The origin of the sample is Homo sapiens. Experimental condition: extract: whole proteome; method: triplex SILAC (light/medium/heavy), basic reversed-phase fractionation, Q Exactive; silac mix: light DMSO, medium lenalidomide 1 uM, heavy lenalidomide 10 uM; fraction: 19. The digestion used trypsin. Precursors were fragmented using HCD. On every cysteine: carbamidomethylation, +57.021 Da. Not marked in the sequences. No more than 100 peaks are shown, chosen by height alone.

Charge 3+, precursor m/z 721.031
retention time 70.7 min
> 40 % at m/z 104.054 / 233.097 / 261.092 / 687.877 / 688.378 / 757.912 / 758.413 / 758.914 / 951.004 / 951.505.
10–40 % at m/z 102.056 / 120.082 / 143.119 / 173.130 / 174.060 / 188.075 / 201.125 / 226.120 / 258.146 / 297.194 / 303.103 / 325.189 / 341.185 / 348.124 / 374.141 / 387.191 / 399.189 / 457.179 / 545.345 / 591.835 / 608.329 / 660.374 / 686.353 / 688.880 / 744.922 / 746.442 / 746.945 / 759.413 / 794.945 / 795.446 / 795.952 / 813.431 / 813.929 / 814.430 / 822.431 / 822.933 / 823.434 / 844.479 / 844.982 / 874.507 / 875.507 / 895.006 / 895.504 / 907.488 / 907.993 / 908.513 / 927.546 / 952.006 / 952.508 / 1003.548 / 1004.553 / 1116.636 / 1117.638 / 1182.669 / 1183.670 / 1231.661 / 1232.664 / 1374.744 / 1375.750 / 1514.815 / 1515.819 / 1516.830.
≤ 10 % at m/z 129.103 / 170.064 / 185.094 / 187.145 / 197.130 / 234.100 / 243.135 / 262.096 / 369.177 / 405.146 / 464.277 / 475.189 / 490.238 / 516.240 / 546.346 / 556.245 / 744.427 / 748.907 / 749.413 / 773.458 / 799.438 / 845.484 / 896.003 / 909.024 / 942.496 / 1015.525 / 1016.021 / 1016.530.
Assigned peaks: 545.345 -> y4, 660.374 -> y5 +D, 773.458 -> y6 +L, 874.507 -> y7 +T, 1003.548 -> y8 +E, 1116.636 -> y9 +L, 1231.661 -> y10 +D, 1514.815 -> y13 +PSV, 757.912 -> y13^2, 822.431 -> y14^2 +E, 907.488 -> y16^2 +GI, 951.004 -> y17^2 +S, 1015.525 -> y18^2 +E, 261.092 -> b2 +ME, 348.124 -> b3 +S, 405.146 -> b4 +G, 129.103 -> y1-H2O, 748.907 -> y13-H2O^2, 813.431 -> y14-H2O^2, 942.496 -> y17-NH3^2, 233.097 -> a2, 258.146 -> int(SGI), 387.191 -> int(ESGI), 399.189 -> int(PSVD), 102.056 -> immonium E, 104.054 -> immonium M, 234.100 -> a2+i, 262.096 -> b2+i, 546.346 -> y4+i, 749.413 -> y13-H2O^2+i, 758.413 -> y13^2+i, 758.914 -> y13^2+2i, 759.413 -> y13^2+3i, 813.929 -> y14-H2O^2+i, 814.430 -> y14-H2O^2+2i, 822.933 -> y14^2+i, 823.434 -> y14^2+2i, 875.507 -> y7+i, 907.993 -> y16^2+i, 951.505 -> y17^2+i, 952.006 -> y17^2+2i, 952.508 -> y17^2+3i, 1004.553 -> y8+i, 1016.021 -> y18^2+i, 1016.530 -> y18^2+2i, 1117.638 -> y9+i, 1232.664 -> y10+i, 1515.819 -> y13+i, 1516.830 -> y13+2i
Candidate sequences:
- MESGIEPSVDLETLDERIK - high, 99%
Chemical formula: C91H153N23O35S
Monoisotopic mass: 2160.0620 Da
Bond coverage: 13 of 18
Protein match: Glucose-induced degradation protein 8 homolog (GID8, Q9NWU2)
Location: 51-69
Organism: Homo sapiens